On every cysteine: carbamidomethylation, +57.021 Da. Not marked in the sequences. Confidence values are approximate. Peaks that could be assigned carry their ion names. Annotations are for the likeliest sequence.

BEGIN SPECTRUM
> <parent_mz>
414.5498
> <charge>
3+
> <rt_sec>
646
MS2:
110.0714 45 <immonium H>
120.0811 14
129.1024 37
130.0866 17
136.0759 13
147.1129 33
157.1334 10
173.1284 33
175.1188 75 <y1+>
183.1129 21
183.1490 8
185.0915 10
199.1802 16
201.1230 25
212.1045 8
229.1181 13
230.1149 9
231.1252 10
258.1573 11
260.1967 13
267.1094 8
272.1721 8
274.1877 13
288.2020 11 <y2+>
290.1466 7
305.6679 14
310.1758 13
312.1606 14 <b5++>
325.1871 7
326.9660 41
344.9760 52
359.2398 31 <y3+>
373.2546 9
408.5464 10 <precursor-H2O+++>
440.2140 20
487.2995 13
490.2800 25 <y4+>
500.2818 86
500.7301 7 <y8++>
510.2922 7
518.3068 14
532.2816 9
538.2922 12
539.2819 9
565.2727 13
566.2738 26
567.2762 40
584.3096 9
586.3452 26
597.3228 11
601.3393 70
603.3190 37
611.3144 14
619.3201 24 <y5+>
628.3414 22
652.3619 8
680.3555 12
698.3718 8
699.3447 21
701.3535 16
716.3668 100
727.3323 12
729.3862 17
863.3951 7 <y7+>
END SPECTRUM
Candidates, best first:
#1 LKHEN[+0.9840]EMALR	98%
Calculated mass: 1240.6234 Da | Error: +3.3 ppm | Source protein: KRT15 protein (KRT15, Q17QL7) | Organism: Bos taurus | Measured neutral mass: 1240.628 Da

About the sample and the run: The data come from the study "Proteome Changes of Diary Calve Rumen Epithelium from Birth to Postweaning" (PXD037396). Species of origin: Bos taurus. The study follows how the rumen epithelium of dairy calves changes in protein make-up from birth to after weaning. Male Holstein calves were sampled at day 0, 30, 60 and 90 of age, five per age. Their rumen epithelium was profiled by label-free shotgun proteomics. Digest: trypsin. MS/MS on Q Exactive HF, fragmentation by HCD.